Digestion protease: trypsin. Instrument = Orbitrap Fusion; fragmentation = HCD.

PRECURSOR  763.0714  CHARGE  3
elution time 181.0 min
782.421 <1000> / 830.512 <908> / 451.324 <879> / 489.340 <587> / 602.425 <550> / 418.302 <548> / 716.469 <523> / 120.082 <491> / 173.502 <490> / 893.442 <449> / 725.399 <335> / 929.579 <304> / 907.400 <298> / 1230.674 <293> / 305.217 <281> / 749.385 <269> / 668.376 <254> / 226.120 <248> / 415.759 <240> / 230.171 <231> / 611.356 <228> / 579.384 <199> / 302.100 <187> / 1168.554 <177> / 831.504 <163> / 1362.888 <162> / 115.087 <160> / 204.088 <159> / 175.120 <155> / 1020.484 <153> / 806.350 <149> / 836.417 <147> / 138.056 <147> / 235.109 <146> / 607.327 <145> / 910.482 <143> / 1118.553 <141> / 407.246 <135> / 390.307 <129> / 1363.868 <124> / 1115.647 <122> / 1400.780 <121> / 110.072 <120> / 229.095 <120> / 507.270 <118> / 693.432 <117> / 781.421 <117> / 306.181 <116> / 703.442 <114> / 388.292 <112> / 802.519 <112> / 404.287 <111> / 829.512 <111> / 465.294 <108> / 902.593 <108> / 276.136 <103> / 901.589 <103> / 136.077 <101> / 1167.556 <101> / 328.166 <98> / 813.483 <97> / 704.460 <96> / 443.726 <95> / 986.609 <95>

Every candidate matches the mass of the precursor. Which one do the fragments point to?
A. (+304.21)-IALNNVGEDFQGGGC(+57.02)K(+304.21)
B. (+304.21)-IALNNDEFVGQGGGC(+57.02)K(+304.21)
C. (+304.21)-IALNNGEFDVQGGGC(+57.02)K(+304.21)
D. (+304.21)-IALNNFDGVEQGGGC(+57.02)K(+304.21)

Option: A; peptide: (+304.21)-IALNNVGEDFQGGGC(+57.02)K(+304.21).

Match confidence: 99%
Labelled peaks: 120.08: imm F | 229.10: internal-NN | 276.14: internal-FQ | 302.10: internal-GED | 305.22: tag ion | 306.18: y(2)^2 | 328.17: internal-NNV | 390.31: a(1) | 418.30: b(1) | 451.32: y(1) | 489.34: b(2) | 602.43: b(3) | 611.36: y(2) | 668.38: y(3) | 716.47: b(4) | 725.40: y(4) | 782.42: y(5) | 802.52: a(5) | 813.48: b(5)-NH3 | 830.51: b(5) | 901.59: a(6) | 902.59: a(6) isotope | 910.48: y(6) | 929.58: b(6) | 986.61: b(7) | 1115.65: b(8) | 1230.67: b(9)